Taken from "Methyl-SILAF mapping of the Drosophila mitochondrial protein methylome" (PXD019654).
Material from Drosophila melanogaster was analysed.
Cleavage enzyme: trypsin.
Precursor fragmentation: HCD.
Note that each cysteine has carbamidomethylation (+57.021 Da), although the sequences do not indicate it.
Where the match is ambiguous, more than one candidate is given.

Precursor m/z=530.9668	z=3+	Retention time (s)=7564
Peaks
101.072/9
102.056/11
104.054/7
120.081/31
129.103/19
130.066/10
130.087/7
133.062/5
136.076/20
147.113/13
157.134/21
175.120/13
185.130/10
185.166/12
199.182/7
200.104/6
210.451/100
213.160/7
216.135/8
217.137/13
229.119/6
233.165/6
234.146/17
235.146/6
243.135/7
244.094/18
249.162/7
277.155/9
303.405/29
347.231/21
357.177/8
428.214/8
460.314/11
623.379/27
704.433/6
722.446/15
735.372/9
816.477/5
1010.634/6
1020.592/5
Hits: {"ALDQLEAQVYILSK": 0.99}
Formula: C72H119N17O23; Precursor error: +7.6 ppm; Explained intensity: 42%; Cleavages seen: 8 of 13; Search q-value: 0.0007; Observed mass: 1589.879 Da; Residues whose order the peaks leave open: A1-L2, D3-Q4, L5-Q8
Annotation: {"immonium Q": 101.072, "immonium E": 102.056, "y1-H2O": 129.103, "y1-NH3": 130.087, "immonium Y": 136.076, "y1": 147.113, "a2": 157.134, "b2": 185.130, "y2-H2O": 216.135, "y2": 234.146, "y3": 347.231, "int. LDQ": 357.177, "b4": 428.214, "y4": 460.314, "y5": 623.379, "y6-H2O": 704.433, "y6": 722.446}